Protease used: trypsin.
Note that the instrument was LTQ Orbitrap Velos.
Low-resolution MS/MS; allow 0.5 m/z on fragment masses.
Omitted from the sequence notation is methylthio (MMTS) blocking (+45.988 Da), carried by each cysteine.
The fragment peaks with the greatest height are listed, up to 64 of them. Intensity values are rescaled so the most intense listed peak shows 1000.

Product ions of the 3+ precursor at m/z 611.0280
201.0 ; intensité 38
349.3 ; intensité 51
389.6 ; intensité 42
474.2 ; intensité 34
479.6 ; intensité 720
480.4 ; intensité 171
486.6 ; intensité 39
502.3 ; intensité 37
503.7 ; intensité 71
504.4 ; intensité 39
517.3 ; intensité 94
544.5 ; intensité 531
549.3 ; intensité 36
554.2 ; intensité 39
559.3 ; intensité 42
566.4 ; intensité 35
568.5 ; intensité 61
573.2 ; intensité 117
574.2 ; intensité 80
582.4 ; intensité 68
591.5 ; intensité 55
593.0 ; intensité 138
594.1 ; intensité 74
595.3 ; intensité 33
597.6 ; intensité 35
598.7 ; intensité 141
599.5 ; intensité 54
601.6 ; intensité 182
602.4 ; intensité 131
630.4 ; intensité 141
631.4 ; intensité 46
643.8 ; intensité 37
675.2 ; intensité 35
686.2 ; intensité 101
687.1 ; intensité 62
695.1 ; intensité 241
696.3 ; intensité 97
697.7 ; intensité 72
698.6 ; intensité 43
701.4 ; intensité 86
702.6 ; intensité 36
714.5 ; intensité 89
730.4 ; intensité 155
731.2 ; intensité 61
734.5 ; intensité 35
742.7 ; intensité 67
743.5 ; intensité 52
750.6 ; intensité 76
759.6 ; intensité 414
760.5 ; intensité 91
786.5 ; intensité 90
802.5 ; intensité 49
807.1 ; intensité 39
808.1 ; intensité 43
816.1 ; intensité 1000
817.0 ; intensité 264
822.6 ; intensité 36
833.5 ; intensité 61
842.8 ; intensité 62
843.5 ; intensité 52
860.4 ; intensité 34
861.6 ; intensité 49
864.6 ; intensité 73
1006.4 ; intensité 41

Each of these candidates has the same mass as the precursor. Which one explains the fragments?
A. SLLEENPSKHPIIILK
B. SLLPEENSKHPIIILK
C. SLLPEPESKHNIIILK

Answer: A (SLLEENPSKHPIIILK). The matched b and y ions number 15 for A, 11 for B and 10 for C.

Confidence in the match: 99%
Fragment assignments:
201.0	b2
544.5	y14+++
554.2	b5-H2O
568.5	b10++
573.2	y10++
630.4	y11++
686.2	b6 or y12-H2O++
695.1	y12++
730.4	b13++
759.6	y13++
786.5	b14++
816.1	y14++
833.5	y7